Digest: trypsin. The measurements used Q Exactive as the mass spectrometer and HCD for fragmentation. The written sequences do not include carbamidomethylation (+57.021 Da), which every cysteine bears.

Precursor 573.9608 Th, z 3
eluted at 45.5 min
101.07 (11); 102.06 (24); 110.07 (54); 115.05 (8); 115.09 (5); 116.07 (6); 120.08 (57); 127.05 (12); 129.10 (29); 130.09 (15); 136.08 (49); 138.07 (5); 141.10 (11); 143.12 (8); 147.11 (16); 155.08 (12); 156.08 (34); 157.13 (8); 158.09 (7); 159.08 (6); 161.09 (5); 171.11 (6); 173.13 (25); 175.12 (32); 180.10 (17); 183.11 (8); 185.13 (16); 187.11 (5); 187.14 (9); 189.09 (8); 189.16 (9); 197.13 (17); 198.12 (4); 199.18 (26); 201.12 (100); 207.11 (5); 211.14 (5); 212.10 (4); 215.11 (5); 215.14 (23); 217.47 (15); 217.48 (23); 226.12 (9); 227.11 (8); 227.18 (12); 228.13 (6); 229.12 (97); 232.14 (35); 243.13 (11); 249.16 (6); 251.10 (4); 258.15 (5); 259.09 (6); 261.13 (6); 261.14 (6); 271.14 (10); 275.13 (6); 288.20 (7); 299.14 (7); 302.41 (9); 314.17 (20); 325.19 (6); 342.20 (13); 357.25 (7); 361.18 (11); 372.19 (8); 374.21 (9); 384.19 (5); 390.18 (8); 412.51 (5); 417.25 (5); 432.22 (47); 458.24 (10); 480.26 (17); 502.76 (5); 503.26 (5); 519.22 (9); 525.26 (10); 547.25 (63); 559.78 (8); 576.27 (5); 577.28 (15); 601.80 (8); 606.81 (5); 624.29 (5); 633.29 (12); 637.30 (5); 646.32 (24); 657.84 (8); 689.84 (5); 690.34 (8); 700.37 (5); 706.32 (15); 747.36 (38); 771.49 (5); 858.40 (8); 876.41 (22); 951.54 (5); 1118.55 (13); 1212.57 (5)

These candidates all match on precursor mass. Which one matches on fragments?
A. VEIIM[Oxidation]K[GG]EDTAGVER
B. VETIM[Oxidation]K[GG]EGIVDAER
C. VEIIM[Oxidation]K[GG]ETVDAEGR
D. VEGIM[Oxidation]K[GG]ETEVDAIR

Choice C (VEIIM[Oxidation]K[GG]ETVDAEGR). The matched b and y ions number 9 for A, 2 for B, 14 for C and 3 for D.

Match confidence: 99%
Matched peaks: 102.06: Imm-E | 158.09: y1-17 | 175.12: y1 | 201.12: a2 | 215.11: y2-17 | 229.12: b2 | 232.14: y2 | 342.20: b3 | 361.18: y3 | 374.21: int. IIM[Oxidation] | 432.22: y4 | 503.26: int. IM[Oxidation]K[GG] | 519.22: int. M[Oxidation]K[GG]E | 547.25: y5 | 559.78: y9^2+ | 624.29: y10-18^2+ | 633.29: y10^2+ | 646.32: y6 | 657.84: y11-64^2+ | 689.84: y11^2+ | 690.34: y11^2+ M+1 | 747.36: y7 | 858.40: y8-18 | 876.41: y8 | 1118.55: y9